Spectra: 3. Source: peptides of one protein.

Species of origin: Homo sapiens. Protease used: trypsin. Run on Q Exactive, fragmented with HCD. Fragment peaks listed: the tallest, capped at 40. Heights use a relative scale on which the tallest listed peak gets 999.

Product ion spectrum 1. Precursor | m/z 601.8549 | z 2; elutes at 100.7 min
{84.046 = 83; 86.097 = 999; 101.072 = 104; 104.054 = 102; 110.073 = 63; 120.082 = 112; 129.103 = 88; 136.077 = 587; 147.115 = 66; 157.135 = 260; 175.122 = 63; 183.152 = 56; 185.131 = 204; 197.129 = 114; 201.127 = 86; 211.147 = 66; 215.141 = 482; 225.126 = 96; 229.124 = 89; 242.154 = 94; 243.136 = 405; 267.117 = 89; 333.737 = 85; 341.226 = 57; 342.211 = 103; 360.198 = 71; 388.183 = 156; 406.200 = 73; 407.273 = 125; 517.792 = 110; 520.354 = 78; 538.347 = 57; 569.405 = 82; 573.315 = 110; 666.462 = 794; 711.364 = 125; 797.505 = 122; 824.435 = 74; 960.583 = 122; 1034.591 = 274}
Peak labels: 147.115 is y1, 569.405 is y5, 666.462 is y6, 333.737 is y6++, 797.505 is y7, 960.583 is y8, 243.136 is b2, 406.200 is b3, 129.103 is y1-H2O, 225.126 is b2-H2O, 388.183 is b3-H2O, 215.141 is a2, 183.152 is int(PL-CO), 211.147 is int(PL), 407.273 is int(PPLV), 520.354 is int(PPLVI), 84.046 is Imm-E-H2O, 86.097 is Imm-L/I, 104.054 is Imm-M, 136.077 is Imm-Y
Possible sequences:
#1 ELYMPPLVIK 99%

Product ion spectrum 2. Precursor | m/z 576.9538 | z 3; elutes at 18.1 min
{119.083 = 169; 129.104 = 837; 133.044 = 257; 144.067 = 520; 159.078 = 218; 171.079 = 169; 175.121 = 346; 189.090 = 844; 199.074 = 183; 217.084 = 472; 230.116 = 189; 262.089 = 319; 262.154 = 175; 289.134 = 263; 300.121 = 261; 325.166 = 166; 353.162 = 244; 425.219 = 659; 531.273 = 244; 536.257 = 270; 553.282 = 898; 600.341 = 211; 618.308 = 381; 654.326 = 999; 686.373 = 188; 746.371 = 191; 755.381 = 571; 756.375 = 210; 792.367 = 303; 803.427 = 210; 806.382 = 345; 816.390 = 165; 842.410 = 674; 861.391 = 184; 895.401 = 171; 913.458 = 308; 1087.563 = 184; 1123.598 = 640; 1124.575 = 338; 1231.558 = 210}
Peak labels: 175.121 is y1, 262.154 is y2, 425.219 is y3, 553.282 is y4, 654.326 is y5, 755.381 is y6, 842.410 is y7, 913.458 is y8, 1123.598 is y10, 217.084 is b2, 536.257 is y4-NH3, 199.074 is b2-H2O, 300.121 is b3-H2O, 189.090 is a2, 159.078 is int(AS), 230.116 is int(TQ), 262.089 is int(TC(cam)), 289.134 is int(C(cam)K), 133.044 is Imm-C(cam)
Possible sequences:
#1 DTTC(cam)KPLASTTQYSR 99%

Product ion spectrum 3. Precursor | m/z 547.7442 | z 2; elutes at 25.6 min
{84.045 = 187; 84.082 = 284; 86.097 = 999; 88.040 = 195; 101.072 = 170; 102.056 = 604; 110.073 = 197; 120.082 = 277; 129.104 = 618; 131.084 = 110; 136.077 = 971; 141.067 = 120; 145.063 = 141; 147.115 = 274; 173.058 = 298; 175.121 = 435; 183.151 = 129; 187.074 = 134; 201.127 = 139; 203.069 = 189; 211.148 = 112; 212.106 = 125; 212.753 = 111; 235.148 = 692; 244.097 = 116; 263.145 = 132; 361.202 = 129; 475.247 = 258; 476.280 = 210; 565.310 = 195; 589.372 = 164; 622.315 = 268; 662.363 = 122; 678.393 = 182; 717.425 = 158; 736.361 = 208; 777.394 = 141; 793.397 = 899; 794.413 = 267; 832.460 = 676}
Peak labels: 175.121 is y1, 361.202 is y2, 475.247 is y3, 622.315 is y4, 736.361 is y5, 173.058 is b2, 88.040 is a1, 145.063 is a2, 84.045 is Imm-E-H2O, 102.056 is Imm-E, 120.082 is Imm-F
Possible sequences:
#1 DGEGNFNWR 99%

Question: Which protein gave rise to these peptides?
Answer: Myoferlin (MYOF, Q9NZM1).